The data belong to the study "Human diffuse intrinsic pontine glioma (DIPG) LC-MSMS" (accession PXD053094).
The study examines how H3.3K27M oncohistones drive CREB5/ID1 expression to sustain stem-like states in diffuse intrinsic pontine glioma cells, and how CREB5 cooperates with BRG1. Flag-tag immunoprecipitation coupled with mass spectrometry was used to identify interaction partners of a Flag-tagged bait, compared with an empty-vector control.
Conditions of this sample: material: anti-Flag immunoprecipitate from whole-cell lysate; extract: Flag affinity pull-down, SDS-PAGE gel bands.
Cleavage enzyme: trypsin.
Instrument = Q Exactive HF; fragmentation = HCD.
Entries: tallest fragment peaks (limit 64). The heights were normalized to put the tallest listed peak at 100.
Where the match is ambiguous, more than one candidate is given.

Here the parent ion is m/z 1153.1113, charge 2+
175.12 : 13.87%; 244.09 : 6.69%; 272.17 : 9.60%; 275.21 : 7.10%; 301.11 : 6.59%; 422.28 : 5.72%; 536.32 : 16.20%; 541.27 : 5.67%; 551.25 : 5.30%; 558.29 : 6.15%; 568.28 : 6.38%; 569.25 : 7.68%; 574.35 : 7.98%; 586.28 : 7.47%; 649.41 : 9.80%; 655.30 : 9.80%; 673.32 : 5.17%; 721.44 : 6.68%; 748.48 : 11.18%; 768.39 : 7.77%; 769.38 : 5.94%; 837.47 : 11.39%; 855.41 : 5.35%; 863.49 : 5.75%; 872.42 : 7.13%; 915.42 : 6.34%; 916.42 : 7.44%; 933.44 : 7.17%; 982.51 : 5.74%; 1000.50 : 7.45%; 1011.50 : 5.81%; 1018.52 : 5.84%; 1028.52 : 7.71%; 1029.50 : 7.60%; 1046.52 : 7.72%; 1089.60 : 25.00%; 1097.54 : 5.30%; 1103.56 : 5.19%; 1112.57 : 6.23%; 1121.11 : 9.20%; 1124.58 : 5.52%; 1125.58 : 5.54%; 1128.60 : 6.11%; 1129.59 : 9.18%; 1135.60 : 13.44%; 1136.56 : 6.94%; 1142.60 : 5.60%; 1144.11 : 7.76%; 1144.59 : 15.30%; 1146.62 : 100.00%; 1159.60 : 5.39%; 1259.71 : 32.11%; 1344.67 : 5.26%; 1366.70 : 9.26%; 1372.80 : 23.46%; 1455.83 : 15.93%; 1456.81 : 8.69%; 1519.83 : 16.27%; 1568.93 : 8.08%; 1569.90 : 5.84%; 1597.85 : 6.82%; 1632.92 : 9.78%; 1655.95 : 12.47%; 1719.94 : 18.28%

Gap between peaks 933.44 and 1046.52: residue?
The match is leucine or isoleucine (L/I): gap 113.08, residue mass 113.08.

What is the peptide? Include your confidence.
ATNEGLSLM[Oxidation]LIGPEDVINFKK (0.99)

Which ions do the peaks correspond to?
275.21: y2
422.28: y3
536.32: y4
649.41: y5
748.48: y6
863.49: y7
1089.60: y9
1146.62: y10
1259.71: y11
1372.80: y12
1519.83: y13
1632.92: y14
1719.94: y15
586.28: b6
673.32: b7
933.44: b9
1046.52: b10
1159.60: b11
1128.60: y10-H2O
1129.59: y10-NH3
1455.83: y13-CH4SO
1655.95: y15-CH4SO
568.28: b6-H2O
569.25: b6-NH3
655.30: b7-H2O
768.39: b8-H2O
769.38: b8-NH3
915.42: b9-H2O
916.42: b9-NH3
1028.52: b10-H2O
1029.50: b10-NH3
1142.60: b11-NH3
558.29: a6
1121.11: prec-CH4SO++
1144.11: prec-H2O++
1144.59: prec-NH3++
244.09: int(NE)
301.11: int(NEG)

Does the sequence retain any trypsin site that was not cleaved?
1; cleavage was missed after K20.

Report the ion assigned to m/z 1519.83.
m/z 1519.83 is due to y13, that is, the last 13 residues (MLIGPEDVINFKK), charge 1+.

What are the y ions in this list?
y2, y3, y4, y5, y6, y7, y9, y10, y11, y12, y13, y14 and y15.

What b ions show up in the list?
b6, b7, b9, b10 and b11.